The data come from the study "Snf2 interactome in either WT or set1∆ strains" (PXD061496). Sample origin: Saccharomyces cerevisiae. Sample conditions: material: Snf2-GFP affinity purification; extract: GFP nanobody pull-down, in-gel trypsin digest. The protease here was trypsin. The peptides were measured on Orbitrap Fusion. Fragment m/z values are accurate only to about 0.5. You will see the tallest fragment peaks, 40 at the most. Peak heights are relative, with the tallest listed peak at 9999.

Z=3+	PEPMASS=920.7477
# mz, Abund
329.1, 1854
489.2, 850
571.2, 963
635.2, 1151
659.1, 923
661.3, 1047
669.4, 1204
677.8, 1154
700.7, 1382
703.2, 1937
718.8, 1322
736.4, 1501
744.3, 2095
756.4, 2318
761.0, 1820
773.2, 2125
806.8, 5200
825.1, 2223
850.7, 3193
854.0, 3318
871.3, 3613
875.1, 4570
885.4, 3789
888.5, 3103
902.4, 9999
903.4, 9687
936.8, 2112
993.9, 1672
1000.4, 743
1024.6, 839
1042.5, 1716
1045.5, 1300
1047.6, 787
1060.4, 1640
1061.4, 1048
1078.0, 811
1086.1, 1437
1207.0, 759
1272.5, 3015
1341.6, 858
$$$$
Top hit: EDKSEAIDGN[Deamidated]GEIKGENIDADNDGPR with an M+1 precursor - 85%
Formula: C110H175N33O50
Calculated mass: 2758.2166 Da
Matched intensity: 42%
Bonds covered: 7 of 25
Source protein: Transcription regulatory protein SNF2 (SNF2, P22082)
Residues: 1392-1417
Species: Saccharomyces cerevisiae
Precursor neutral mass: 2759.221 Da (M+1 peak)
Labelled peaks: b17-H2O++ at 885.4; b8-NH3 at 871.3; y16++ at 850.7; b8 at 888.5; y12 at 1272.5; b7-NH3 at 756.4; b7 or b15++ at 773.2; y18++ at 936.8; y7 at 744.3; y3 at 329.1; b10-H2O at 1042.5; y19++ at 993.9; b10 at 1060.4; y21++ at 1086.1; y13++ or y20+++ at 700.7; b10 isotope at 1061.4; b5-H2O at 571.2; b23-H2O++ at 1207.0; b19-NH3++ at 1000.4